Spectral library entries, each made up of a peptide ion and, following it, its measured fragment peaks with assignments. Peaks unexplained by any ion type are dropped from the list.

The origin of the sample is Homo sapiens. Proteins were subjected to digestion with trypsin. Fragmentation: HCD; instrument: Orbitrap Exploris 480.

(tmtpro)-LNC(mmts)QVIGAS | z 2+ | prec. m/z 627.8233
216.098 0.298 [y3-H2O]
305.214 0.960 [intact tag]
418.299 1.000 [b1]
532.342 0.868 [b2]
681.340 0.476 [b3]
781.404 0.389 [a4]
809.398 0.836 [b4]
908.462 0.298 [b5]
Estimated confidence: confident, 98%